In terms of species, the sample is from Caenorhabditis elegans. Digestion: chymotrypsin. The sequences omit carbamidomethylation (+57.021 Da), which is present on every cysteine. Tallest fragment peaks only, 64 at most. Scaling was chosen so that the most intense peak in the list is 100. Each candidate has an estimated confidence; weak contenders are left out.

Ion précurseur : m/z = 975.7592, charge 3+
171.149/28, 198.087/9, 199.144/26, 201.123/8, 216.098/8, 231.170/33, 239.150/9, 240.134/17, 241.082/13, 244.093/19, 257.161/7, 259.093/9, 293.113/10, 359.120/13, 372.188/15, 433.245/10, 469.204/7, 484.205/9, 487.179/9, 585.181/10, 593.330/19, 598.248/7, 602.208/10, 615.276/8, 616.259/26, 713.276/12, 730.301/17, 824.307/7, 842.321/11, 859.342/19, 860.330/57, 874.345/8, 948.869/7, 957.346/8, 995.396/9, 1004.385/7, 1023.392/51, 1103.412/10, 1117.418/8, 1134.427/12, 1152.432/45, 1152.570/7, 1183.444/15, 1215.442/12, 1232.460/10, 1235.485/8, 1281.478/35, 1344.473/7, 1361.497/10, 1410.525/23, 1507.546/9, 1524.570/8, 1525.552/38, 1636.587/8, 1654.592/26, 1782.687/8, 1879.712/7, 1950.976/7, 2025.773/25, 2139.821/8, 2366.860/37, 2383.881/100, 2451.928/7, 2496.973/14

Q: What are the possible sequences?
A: KQDEDDEYEEEDEKNENEDIVVVL [99%]

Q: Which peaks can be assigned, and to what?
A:
- b19, 2383.881
- b7, 860.330
- b8, 1023.392
- b9, 1152.432
- b12, 1525.552
- b19-NH3, 2366.860
- b10, 1281.478
- y2, 231.170
- int. VV-CO, 171.149
- b5, 616.259
- b13, 1654.592
- int. VV, 199.144
- b16, 2025.773
- b11, 1410.525
- int. QD, 244.093
- b2-NH3, 240.134
- b3, 372.188
- b19-H2O^2+, 1183.444
- b20, 2496.973
- int. NED, 359.120
- int. EE-H2O, 241.082
- b6-H2O, 713.276
- b9-H2O, 1134.427
- b7-H2O, 842.321
- int. EY, 293.113
- int. EE, 259.093
- int. NENE, 487.179
- b12-H2O, 1507.546
- a8, 995.396
- b4-NH3, 484.205
- b2-H2O, 239.150
- b14, 1782.687
- b17, 2139.821
- b13-H2O, 1636.587
- int. QD-CO, 216.098
- b15-NH3, 1879.712
- b2, 257.161
- b5-H2O, 598.248
- b15^2+, 948.869
- b16-H2O^2+, 1004.385

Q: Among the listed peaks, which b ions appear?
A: b2, b3, b5, b7, b8, b9, b10, b11, b12, b13, b14, b15, b16, b17, b19 and b20.

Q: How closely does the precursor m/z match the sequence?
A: The expected m/z is 975.7596, making the error -0.4 ppm.

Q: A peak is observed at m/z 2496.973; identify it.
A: The peak at m/z 2496.973 is the ion b20, which here means the first 20 residues (KQDEDDEYEEEDEKNENEDI), charge 1+.